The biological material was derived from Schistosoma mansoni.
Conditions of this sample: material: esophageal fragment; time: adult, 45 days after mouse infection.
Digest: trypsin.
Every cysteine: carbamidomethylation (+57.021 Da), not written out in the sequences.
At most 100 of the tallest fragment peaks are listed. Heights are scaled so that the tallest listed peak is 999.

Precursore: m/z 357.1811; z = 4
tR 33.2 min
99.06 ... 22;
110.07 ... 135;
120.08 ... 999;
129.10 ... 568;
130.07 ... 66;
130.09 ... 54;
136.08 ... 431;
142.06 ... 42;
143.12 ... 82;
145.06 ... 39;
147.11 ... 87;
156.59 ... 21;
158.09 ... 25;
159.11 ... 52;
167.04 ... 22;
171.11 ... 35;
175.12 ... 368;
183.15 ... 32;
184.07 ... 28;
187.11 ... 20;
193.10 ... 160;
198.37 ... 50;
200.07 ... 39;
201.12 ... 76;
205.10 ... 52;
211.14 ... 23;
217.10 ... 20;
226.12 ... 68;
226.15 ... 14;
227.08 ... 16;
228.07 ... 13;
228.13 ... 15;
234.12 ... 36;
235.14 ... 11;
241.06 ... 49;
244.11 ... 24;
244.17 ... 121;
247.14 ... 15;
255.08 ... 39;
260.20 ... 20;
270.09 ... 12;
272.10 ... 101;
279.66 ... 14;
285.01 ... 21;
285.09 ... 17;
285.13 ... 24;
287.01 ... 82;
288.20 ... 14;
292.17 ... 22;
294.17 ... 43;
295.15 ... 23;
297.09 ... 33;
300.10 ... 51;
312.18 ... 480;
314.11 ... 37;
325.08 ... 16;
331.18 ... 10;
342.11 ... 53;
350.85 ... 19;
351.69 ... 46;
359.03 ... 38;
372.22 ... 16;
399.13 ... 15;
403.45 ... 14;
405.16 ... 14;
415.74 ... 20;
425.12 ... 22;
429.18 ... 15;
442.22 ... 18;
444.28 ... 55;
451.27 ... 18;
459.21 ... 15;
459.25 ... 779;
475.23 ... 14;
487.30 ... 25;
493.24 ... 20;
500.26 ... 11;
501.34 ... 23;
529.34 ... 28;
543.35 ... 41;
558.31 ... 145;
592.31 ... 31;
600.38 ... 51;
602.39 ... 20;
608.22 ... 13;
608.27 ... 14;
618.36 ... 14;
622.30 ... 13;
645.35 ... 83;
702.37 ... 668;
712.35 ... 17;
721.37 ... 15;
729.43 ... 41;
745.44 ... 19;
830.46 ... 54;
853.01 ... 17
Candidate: NNFGYKGSVFHR
Match confidence: almost certain, 99%
PTMs: none; Theoretical neutral mass: 1424.6949 Da; Error: +0.3 ppm; Matched intensity: 61%; Cleavages seen: 8 of 11; From protein: Peptidyl-prolyl cis-trans isomerase (Q26565); Taxon: Schistosoma mansoni; Residues whose order the peaks leave open: N1-F3, G4-Y5
Fragment annotation:
- y(1), 175.12
- y(2), 312.18
- y(2) 2+, 156.59
- y(3), 459.25
- y(4), 558.31
- y(4) 2+, 279.66
- y(5), 645.35
- y(6), 702.37
- y(6) 2+, 351.69
- y(7), 830.46
- y(7) 2+, 415.74
- y(9) 3+, 350.85
- y(1)-NH3, 158.09
- y(2)-H2O, 294.17
- y(2)-NH3, 295.15
- y(3)-NH3, 442.22
- b(9)-H2O 2+, 475.23
- GS internal, 145.06
- SV-CO internal, 159.11
- SV internal, 187.11
- VF internal, 247.14
- FH internal, 285.13
- YK internal, 292.17
- KGSV internal, 372.22
- immonium H, 110.07
- immonium F, 120.08
- immonium Y, 136.08